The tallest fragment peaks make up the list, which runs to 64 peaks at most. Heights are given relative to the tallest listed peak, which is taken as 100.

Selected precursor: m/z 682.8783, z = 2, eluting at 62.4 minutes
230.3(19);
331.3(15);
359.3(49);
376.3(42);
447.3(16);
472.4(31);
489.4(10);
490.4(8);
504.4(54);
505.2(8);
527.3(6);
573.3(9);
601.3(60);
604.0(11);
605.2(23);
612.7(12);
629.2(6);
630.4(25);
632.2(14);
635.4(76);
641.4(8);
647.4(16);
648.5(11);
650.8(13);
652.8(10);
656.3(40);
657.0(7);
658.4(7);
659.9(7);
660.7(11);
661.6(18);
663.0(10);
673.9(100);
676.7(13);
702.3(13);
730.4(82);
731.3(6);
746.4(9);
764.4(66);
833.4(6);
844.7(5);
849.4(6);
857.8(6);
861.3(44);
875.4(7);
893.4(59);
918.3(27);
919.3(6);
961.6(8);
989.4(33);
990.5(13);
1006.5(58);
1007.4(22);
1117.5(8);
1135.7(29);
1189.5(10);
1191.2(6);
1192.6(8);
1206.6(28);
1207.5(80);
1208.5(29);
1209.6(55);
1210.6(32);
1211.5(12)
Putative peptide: (tmt)-ELEEMGAK(tmt) (confidence 0.99)
Modified residues: a TMT 6/10/11-plex tag on the N-terminus and a TMT 6/10/11-plex tag on K8; Calculated mass: 1363.7423 Da; Precursor error: -0.2 ppm; Matched intensity: 58%; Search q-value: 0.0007; Protein's organism: Mus musculus
Interpreted peaks: 331.3 -> a_1 | 359.3 -> b_1 | 376.3 -> y_1 | 447.3 -> y_2 | 472.4 -> b_2 | 504.4 -> y_3 | 505.2 -> y_3 13C | 573.3 -> a_3 | 601.3 -> b_3 | 635.4 -> y_4 | 673.9 -> prec-H2O++ | 730.4 -> b_4 | 731.3 -> b_4 13C | 746.4 -> y_5-H2O | 764.4 -> y_5 | 833.4 -> a_5 | 861.3 -> b_5 | 875.4 -> y_6-H2O | 893.4 -> y_6 | 918.3 -> b_6 | 919.3 -> b_6 13C | 989.4 -> b_7 | 990.5 -> b_7 13C | 1006.5 -> y_7 | 1007.4 -> y_7 13C

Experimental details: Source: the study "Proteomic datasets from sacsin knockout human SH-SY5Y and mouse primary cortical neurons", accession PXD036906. organism=Mus musculus. Digestion enzyme: trypsin. Fragmentation was carried out by CID. The fragment scans are low resolution (about ±0.5 m/z).